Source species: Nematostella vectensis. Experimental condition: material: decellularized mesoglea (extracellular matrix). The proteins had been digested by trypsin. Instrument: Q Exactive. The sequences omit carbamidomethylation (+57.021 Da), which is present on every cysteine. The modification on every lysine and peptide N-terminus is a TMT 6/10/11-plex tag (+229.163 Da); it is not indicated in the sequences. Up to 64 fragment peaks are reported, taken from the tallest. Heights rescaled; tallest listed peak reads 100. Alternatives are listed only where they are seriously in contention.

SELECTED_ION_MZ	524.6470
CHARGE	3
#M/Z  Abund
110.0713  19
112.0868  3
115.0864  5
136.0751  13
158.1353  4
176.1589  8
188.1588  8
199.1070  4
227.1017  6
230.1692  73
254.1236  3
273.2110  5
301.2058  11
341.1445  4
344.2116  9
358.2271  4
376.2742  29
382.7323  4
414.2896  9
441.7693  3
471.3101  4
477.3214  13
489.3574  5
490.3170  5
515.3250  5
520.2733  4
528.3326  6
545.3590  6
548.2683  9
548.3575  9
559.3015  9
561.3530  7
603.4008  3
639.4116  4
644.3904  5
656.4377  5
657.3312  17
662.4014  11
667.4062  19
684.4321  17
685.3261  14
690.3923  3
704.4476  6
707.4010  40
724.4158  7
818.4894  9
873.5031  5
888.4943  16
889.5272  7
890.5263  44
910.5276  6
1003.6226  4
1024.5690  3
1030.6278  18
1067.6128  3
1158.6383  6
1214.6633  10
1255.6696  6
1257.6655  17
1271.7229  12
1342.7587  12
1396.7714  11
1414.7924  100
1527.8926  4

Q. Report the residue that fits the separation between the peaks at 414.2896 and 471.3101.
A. The two peaks differ by 57.0205; this matches glycine (G), residue mass 57.0215.

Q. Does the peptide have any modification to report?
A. Negative.

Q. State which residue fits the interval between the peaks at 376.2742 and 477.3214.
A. The spacing of 101.0472 matches threonine (T), whose residue mass is 101.0477.

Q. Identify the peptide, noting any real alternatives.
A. AIGGRPENATK - confident, 99%

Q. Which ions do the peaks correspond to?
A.
376.2742,y(1)
477.3214,y(2)
548.3575,y(3)
662.4014,y(4)
888.4943,y(6)
1158.6383,y(9)
1271.7229,y(10)
301.2058,b(1)
414.2896,b(2)
471.3101,b(3)
528.3326,b(4)
684.4321,b(5)
910.5276,b(7)
1024.5690,b(8)
644.3904,y(4)-H2O
667.4062,b(5)-NH3
382.7323,b(6)-NH3++
273.2110,a(1)
656.4377,a(5)
341.1445,int. PEN
112.0868,imm(R-NH3)
230.1692,cleaved tag